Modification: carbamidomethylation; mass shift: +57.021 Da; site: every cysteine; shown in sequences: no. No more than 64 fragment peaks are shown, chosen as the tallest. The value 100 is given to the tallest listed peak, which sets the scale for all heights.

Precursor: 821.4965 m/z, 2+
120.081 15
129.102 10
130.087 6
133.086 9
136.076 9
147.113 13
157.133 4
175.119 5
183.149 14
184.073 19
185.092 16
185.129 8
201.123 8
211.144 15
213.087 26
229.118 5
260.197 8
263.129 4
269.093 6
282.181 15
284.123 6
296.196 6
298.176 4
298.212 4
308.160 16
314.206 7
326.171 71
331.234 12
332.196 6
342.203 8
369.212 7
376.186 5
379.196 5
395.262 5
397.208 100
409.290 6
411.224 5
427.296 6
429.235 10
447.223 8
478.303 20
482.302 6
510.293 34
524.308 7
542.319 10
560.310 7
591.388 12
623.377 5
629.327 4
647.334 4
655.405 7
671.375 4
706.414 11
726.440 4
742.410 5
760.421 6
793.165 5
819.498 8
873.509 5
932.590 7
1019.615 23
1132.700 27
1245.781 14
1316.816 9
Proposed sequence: DPLAIISLIDIFALK (0.99)
Modified residues: none | Chemical formula: C79H132N16O21 | Intensity explained: 78% | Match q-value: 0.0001 | Precursor neutral mass: 1640.978 Da | Residues whose order the peaks leave open: D1-P2
Ions assigned:
immonium F	120.081
y1-18	129.102
y1-17	130.087
y1	147.113
internal LA-28	157.133
internal PL-28	183.149
a2	185.092
internal LA	185.129
internal IS	201.123
internal PL	211.144
b2	213.087
internal ID	229.118
y2	260.197
internal PLA	282.181
a3	298.176
internal LAI	298.212
b3-18	308.160
y3-17	314.206
b3	326.171
y3	331.234
internal IFA	332.196
internal LID	342.203
a4	369.212
internal DIF	376.186
b4-18	379.196
b4	397.208
internal SLID	429.235
internal DIFA	447.223
y4	478.303
b5	510.293
y5	591.388
b6	623.377
y6	706.414
y7	819.498
y8	932.590
y9	1019.615
y10	1132.700
y11	1245.781
y12	1316.816

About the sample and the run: The study's record names Caenorhabditis elegans and Homo sapiens. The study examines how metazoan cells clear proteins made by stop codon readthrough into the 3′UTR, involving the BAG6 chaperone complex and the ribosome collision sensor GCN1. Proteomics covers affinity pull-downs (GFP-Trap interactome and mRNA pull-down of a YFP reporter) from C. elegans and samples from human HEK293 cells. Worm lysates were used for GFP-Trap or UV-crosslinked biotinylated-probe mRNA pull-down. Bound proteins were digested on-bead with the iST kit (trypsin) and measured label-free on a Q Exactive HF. Digested with trypsin. Tandem mass spectra were obtained on Q Exactive HF by means of HCD fragmentation.